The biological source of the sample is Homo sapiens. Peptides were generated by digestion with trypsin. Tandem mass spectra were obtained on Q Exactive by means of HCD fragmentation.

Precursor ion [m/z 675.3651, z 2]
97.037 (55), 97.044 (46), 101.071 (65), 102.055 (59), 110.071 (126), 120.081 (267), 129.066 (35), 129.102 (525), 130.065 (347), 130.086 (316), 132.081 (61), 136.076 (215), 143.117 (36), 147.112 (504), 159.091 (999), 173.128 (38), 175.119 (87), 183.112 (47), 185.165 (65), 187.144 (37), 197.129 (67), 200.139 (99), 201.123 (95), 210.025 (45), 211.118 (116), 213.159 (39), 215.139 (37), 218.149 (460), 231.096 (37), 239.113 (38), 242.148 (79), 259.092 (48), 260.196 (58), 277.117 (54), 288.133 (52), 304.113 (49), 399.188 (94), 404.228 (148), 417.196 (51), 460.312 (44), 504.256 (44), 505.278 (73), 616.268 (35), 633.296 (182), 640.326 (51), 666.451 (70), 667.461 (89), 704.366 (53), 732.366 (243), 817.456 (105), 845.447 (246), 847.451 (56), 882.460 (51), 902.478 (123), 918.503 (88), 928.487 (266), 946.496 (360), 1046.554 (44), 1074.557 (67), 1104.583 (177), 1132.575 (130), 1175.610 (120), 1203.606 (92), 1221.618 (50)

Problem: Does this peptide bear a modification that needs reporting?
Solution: No, none to report.

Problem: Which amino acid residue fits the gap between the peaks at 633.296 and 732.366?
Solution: The interval measures 99.070 and matches valine (V), residue mass 99.068.

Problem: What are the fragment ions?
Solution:
147.112	y1
218.149	y2
404.228	y3
505.278	y4
504.256	b4
633.296	b5
732.366	b6
845.447	b7
946.496	b8
1132.575	b9
1203.606	b10
129.102	y1-18
130.086	y1-17
200.139	y2-18
201.123	y2-17
211.118	b2-17
616.268	b5-17
928.487	b8-18
704.366	a6
817.456	a7
918.503	a8
1104.583	a9
1175.610	a10
185.165	int. VL-28
187.144	int. LT-28
197.129	int. LT-18
213.159	int. VL
215.139	int. LT
231.096	int. EE-28
259.092	int. EE
277.117	int. FE
288.133	int. TW
102.055	immonium E
120.081	immonium F
159.091	immonium W

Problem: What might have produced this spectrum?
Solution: ARFEEVLTWAK
Match probability: 0.99